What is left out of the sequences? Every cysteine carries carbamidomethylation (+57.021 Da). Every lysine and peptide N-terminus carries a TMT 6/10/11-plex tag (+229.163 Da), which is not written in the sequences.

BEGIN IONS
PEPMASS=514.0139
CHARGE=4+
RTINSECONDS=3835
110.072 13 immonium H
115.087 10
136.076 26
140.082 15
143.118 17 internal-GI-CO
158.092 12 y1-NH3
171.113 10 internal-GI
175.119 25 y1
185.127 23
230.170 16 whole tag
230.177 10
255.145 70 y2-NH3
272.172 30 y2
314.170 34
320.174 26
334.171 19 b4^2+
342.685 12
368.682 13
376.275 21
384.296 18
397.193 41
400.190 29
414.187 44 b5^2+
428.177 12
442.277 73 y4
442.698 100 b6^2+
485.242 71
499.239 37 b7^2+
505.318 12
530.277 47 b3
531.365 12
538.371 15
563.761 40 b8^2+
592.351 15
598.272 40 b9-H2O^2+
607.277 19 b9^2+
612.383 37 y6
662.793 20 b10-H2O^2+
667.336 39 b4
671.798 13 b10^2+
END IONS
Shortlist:
#1 GQDHCGIESEVVAGIPR: firm
PTMs: only the fixed ones | Molecular formula: C83[13C]4H142N25[15N]O29S | Monoisotopic mass: 2052.0261 Da | Mass error: +0.2 ppm | Backbone bonds with an ion: 12 of 16 | Organism: Homo sapiens | Observed mass: 2052.026 Da | Order taken from the database: G1-D3, V12-A13, G14-I15

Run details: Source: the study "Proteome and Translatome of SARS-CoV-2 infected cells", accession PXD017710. Sample from Homo sapiens. Sample conditions: run type: fraction series; material: cells; fraction: 2. The digest was prepared with trypsin. Instrument: Q Exactive HF; fragmentation: HCD.